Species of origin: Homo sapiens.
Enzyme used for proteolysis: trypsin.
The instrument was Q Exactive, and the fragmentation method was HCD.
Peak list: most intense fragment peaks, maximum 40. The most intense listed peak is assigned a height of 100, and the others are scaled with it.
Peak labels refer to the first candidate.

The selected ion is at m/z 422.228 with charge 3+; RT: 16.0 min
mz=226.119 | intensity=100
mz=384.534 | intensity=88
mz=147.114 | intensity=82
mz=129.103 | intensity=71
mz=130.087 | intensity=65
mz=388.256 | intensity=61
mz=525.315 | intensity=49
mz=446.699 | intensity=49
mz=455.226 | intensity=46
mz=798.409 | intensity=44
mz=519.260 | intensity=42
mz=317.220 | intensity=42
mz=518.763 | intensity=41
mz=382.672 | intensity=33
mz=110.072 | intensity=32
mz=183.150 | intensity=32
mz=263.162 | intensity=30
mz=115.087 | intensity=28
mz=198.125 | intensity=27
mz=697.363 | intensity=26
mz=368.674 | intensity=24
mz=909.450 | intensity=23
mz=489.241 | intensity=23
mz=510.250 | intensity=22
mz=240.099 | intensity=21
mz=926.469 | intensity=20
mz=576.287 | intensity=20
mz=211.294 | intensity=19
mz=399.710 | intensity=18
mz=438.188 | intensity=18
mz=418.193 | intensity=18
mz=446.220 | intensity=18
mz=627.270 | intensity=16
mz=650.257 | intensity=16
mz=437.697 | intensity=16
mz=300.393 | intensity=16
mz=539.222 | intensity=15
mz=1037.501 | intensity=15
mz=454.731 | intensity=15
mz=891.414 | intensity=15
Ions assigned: imm(H) (110.072), y1-H2O (129.103), y1-NH3 (130.087), y1 (147.114), a2 (183.150), int PQ-CO (198.125), int PQ (226.119), y5++ (263.162), y3 (317.220), y11+++ (384.534), y4 (388.256), y8++ (399.710), y9-H2O++ (454.731), y9-NH3++ (455.226), y10-H2O++ (518.763), y10-NH3++ (519.260), y5 (525.315), y11++ (576.287), int PQQTGD (627.270), y7 (697.363), y8 (798.409), y9-NH3 (909.450), y9 (926.469), y10-NH3 (1037.501)
Best match: LPQQTGDHAGIK
Match confidence: 0.99
Modified residues: none
Chemical formula: C54H89N17O18
Bonds covered: 8 of 11
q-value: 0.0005
Protein: Stimulator of interferon genes protein (STING1, Q86WV6)
Neutral mass: 1263.662 Da
Residues the ladder does not order: P2-Q3, G6-D7, G10-I11